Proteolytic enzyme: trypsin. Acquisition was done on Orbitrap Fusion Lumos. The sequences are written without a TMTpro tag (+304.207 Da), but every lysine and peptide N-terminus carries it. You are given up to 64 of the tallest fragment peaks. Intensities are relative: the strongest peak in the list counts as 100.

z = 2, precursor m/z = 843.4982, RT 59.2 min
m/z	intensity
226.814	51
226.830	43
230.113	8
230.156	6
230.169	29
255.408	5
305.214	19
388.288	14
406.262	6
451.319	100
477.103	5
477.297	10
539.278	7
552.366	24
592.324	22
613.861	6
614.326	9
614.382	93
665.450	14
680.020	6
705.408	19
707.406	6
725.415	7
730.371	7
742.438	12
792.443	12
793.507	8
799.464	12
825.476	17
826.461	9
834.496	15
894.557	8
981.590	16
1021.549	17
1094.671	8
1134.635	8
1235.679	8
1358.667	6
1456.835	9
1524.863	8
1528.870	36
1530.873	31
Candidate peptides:
* TADLSTQLTK (0.99)
Mods: only the fixed ones
Calculated mass: 1684.9856 Da
Precursor mass error: -2.3 ppm
Matched intensity: 42%
Measured neutral mass: 1684.982 Da
Order taken from the database: none
Peak identities: y1 +K at 451.319, y2 +T at 552.366, y3 +L at 665.450, y4 +Q at 793.507, y5 +T at 894.557, y6 +S at 981.590, y7 +L at 1094.671, b1 +T at 406.262, b2 +A at 477.297, b3 +D at 592.324, b4 +L at 705.408, b5 +S at 792.443, b7 +TQ at 1021.549, b8 +L at 1134.635, b9 +T at 1235.679, precursor-H2O++ at 834.496, tag ion at 305.214